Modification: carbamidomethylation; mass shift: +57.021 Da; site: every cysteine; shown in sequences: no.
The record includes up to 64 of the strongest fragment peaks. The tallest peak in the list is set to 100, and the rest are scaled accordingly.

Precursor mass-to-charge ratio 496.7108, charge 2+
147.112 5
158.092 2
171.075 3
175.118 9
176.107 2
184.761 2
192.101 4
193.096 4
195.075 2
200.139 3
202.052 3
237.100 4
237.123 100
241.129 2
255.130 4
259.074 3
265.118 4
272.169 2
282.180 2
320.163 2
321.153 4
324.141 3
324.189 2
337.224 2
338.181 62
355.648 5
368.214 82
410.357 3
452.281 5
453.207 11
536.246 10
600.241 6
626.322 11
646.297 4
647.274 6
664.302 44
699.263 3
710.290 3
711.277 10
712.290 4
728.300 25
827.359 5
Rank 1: TYQM[Oxidation]DYR
P(correct): 99%
Molecular formula: C42H61N11O15S; Theoretical neutral mass: 991.4069 Da; Error: +0.1 ppm; Matched intensity: 64%; Bond coverage: 5 of 6; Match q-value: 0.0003; Protein: Delta-aminolevulinic acid dehydratase (hemB, Q6MHU2); Protein positions: 232-238
Peak annotations: y1 (175.118), y2 (338.181), y3 (453.207), y4 (600.241), y5 (728.300), b2 (265.118), y1-NH3 (158.092), y2-NH3 (321.153), y4-CH4SO (536.246), y5-CH4SO (664.302), y5-H2O (710.290), y5-NH3 (711.277), y5-H2O²⁺ (355.648), y6-CH4SO (827.359), a2 (237.123)

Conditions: Conditions of this sample: organism: Bdellovibrio bacteriovorus; material: cells; extract: whole cell extract; method: Q Exactive, HCD, 120 min gradient. Protein digestion was performed with trypsin. Fragment ions were generated by HCD.